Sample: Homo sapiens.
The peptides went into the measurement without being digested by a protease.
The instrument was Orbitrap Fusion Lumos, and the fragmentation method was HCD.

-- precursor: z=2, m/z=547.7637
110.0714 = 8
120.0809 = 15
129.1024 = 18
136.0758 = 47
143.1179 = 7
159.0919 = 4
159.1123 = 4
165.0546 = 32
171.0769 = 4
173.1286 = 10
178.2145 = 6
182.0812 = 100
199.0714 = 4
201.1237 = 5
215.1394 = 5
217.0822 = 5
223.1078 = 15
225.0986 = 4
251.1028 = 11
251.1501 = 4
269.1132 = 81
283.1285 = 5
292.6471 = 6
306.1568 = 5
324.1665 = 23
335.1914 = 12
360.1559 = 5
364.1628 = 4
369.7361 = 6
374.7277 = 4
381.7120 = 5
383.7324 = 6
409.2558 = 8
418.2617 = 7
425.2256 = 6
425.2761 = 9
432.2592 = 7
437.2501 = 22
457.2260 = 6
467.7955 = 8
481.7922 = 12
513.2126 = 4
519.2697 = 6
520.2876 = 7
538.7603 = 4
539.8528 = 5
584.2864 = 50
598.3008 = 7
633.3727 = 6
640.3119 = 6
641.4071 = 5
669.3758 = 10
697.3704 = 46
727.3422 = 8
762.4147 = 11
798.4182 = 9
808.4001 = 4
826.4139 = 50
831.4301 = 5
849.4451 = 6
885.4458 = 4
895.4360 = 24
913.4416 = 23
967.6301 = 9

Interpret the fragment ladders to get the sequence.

The neutral mass is 1093.513 Da for the 2+ precursor at m/z 547.7637.

b series, reading in from the N-terminus, initial value a proton (1.007):
b(n) 324.1665: +323.1592 = a stretch of undetermined residues
b(n) 437.2501: +113.0836 = L/I
b(n) 584.2864: +147.0363 = M(+15.99)
b(n) 697.3704: +113.0840 = L/I
b(n) 826.4139: +129.0435 = E
b(n) 913.4416: +87.0277 = S
Subtract the last b ion from the whole peptide (MH+, less water): 163.07 = Y

Reading, N- to C-terminus: {323.1592}LM[Oxidation]LESY (unresolved stretches are given as masses). L stands for leucine or isoleucine, which have the same mass.

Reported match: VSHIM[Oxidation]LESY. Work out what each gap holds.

VSH accounts for the 323.1592 gap (calc. 323.159).
The whole peptide comes to 1093.511 Da, against 1093.513 measured.

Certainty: very high, 99%
Peak identities: 182.0812: y_1, 269.1132: y_2, 324.1665: b_3, 437.2501: b_4, 584.2864: b_5, 292.6471: b_5(2+), 697.3704: b_6, 826.4139: b_7, 913.4416: b_8, 457.2260: b_8(2+), 251.1028: y_2-H2O, 306.1568: b_3-H2O, 520.2876: b_5-CH4SO, 633.3727: b_6-CH4SO, 762.4147: b_7-CH4SO, 808.4001: b_7-H2O, 849.4451: b_8-CH4SO, 895.4360: b_8-H2O, 159.1123: a_2, 409.2558: a_4, 669.3758: a_6, 798.4182: a_7, 885.4458: a_8, 538.7603: prec-H2O(2+), 199.0714: internal-ES-H2O, 217.0822: internal-ES, 225.0986: internal-SH, 251.1501: internal-HI, 110.0714: H immonium, 136.0758: Y immonium